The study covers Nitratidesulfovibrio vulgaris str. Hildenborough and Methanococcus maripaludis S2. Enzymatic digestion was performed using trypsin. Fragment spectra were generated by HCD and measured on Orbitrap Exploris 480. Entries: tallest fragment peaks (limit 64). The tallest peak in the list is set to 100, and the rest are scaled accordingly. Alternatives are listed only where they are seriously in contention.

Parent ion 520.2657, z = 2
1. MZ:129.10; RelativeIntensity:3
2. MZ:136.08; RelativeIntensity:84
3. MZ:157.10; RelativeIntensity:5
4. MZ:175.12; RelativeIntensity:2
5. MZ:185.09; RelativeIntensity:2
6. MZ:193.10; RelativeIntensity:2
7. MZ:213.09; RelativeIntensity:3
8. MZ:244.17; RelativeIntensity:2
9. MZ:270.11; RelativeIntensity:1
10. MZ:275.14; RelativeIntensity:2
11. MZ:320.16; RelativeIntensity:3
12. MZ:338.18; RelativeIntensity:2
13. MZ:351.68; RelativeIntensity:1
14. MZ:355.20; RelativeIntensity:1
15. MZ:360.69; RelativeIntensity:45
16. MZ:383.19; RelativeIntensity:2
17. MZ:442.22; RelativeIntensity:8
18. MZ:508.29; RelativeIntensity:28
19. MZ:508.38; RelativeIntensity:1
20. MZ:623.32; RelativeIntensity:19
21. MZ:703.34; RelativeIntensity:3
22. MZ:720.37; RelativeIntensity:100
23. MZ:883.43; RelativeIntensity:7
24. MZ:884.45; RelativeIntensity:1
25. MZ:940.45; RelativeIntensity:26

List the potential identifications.
VGYPDGLYR, probability 99%

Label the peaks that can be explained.
129.10 is a2; 136.08 is imm Y; 157.10 is b2; 175.12 is y1; 185.09 is int(PD-CO); 213.09 is int(PD); 270.11 is int(PDG); 320.16 is b3; 338.18 is y2; 351.68 is y6-H2O^2; 360.69 is y6^2; 383.19 is int(PDGL); 442.22 is y7^2; 508.29 is y4; 623.32 is y5; 703.34 is y6-NH3; 720.37 is y6; 883.43 is y7; 940.45 is y8

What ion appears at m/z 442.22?
The peak at m/z 442.22 is y7^2: the last 7 residues (YPDGLYR), charge 2+.